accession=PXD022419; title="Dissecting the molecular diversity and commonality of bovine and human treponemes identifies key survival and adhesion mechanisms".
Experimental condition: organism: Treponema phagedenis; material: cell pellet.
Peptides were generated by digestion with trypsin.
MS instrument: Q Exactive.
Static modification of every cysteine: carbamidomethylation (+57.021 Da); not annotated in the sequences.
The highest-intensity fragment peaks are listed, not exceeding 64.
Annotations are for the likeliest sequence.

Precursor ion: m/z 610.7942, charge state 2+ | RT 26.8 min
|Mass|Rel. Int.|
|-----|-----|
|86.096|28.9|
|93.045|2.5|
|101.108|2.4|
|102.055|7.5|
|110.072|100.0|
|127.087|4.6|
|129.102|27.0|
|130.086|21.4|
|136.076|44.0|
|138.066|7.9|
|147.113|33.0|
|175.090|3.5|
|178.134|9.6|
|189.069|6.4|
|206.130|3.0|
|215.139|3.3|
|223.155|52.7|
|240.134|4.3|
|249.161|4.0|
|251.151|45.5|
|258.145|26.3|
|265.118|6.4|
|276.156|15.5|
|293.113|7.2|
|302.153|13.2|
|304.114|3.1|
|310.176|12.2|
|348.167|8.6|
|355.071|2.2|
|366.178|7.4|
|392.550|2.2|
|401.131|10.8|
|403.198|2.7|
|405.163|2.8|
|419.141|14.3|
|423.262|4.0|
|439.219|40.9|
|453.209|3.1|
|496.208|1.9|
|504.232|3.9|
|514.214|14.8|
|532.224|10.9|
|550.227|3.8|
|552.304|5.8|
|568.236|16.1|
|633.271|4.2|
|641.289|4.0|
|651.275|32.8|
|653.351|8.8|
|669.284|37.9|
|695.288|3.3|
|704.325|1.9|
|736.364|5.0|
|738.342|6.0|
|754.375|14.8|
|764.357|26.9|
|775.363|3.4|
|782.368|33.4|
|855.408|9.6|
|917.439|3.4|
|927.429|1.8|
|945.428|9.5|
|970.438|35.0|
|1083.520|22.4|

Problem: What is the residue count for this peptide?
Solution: Its length is 10 residues.

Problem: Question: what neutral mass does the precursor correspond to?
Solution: Applying (m/z − 1.00728) × 2 yields 1219.574 Da.

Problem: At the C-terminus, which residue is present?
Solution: Lysine (K)

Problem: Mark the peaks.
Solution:
| m/z | ion |
|---|---|
| 147.113 | y1 |
| 276.156 | y2 |
| 439.219 | y3 |
| 552.304 | y4 |
| 653.351 | y5 |
| 855.408 | y7 |
| 970.438 | y8 |
| 1083.520 | y9 |
| 251.151 | b2 |
| 366.178 | b3 |
| 453.209 | b4 |
| 568.236 | b5 |
| 669.284 | b6 |
| 782.368 | b7 |
| 945.428 | b8 |
| 129.102 | y1-H2O |
| 130.086 | y1-NH3 |
| 258.145 | y2-H2O |
| 348.167 | b3-H2O |
| 550.227 | b5-H2O |
| 651.275 | b6-H2O |
| 764.357 | b7-H2O |
| 927.429 | b8-H2O |
| 223.155 | a2 |
| 641.289 | a6 |
| 754.375 | a7 |
| 917.439 | a8 |
| 215.139 | internal TI |
| 265.118 | internal YE-CO |
| 293.113 | internal YE |
| 304.114 | internal SDT |
| 419.141 | internal DSDT |
| 86.096 | imm. L/I |
| 101.108 | imm. K |
| 102.055 | imm. E |
| 110.072 | imm. H |
| 136.076 | imm. Y |

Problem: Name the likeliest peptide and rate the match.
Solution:
  HLDSDTIYEK | confident

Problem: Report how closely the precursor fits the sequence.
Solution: m/z (calc) = 610.7933; error = +1.4 ppm.

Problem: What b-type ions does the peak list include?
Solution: b2, b3, b4, b5, b6, b7 and b8.